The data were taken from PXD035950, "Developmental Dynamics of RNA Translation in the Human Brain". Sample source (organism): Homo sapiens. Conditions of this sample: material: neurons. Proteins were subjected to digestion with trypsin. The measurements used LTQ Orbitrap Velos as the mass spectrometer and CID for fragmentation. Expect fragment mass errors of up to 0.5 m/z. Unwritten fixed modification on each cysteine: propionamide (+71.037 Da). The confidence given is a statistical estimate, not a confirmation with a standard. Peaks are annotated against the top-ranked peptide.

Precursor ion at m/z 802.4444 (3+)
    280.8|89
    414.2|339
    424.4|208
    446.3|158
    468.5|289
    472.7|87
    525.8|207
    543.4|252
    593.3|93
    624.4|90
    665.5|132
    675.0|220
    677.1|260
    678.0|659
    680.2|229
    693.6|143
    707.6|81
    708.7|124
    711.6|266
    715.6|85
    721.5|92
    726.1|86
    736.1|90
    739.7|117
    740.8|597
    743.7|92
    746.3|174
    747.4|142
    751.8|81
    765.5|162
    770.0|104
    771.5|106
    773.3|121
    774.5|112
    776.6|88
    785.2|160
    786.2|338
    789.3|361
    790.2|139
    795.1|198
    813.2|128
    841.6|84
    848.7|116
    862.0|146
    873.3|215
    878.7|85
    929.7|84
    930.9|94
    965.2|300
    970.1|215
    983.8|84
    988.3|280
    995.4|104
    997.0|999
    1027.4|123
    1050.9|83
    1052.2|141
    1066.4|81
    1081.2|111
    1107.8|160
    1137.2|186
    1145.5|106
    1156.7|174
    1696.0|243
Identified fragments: nothing assigned
Candidate peptides: no peptide assigned
Measured neutral mass: 2404.311 Da